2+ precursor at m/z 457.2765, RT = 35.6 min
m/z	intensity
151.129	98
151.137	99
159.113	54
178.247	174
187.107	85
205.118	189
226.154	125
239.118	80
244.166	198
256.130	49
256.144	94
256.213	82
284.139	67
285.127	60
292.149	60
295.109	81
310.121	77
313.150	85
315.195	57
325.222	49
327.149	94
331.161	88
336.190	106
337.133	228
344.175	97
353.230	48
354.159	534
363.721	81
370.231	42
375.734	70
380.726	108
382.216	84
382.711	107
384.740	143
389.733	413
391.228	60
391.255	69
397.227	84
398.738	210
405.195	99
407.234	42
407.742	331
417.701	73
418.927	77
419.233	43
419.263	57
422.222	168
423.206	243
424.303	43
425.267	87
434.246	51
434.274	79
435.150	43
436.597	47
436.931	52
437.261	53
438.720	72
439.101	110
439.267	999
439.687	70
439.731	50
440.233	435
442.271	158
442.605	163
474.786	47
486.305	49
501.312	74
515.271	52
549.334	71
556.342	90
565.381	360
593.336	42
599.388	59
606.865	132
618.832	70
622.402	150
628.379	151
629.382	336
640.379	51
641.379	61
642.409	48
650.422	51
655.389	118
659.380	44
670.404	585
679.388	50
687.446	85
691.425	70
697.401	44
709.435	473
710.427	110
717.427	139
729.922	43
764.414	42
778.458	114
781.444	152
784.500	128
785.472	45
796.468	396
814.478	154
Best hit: VPRVLGSSV - 99%
PTMs: none | Calculated mass: 912.5393 Da | Precursor mass error: -0.9 ppm | Intensity explained: 26% | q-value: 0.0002 | Observed mass: 912.538 Da | Residues the ladder does not order: V4-L5
Peak annotations: y2-H2O+ = 187.107, y2+ = 205.118, y3+ = 292.149, y4-H2O+ = 331.161, b3+ = 353.230, b8-H2O++ = 389.733, b8++ = 398.738, y8++ = 407.742, b5+ = 565.381, b6+ = 622.402, b7-H2O+ = 691.425, b7+ = 709.435, y7+ = 717.427, b8-H2O+ = 778.458, b8+ = 796.468, y8+ = 814.478

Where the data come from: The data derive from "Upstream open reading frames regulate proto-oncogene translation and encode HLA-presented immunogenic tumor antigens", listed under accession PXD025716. Taxon: Homo sapiens. The sample: material: CD34-enriched hematopoietic progenitor cells from mobilized blood; clinical group: benign (no hematological malignancy); extract: HLA class I peptides (W6/32 immunoaffinity); method: nano-LC-MS/MS, Orbitrap Fusion Lumos, CID, positive. Data were acquired on peptides that had not been treated with a protease. Fragmentation mode: CID.